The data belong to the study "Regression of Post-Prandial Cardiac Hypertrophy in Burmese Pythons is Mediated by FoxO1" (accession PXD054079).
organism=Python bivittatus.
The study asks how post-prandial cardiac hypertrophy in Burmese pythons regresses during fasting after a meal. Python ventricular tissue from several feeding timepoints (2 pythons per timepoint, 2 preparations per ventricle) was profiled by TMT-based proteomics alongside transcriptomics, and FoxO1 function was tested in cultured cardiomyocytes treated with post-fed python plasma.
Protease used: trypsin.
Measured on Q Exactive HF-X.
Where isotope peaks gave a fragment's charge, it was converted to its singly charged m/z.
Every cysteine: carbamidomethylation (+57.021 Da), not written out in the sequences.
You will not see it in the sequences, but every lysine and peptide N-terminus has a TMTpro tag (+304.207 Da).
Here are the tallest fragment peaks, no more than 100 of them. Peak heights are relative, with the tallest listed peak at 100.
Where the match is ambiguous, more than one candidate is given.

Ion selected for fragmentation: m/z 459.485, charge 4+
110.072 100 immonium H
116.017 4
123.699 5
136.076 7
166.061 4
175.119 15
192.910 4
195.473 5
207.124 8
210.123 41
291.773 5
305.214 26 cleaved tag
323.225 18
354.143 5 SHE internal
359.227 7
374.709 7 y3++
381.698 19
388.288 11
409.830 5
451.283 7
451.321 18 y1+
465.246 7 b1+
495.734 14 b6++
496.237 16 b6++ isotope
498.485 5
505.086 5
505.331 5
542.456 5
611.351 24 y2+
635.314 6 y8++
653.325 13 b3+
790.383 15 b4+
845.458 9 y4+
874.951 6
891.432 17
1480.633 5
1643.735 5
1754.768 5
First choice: CTSHEAPHCK, 0.99
Elemental formula: C64[13C]14H125N19[15N]4O23S2
Share of listed intensity explained: 54%
Bonds covered: 8 of 9
Organism: Python bivittatus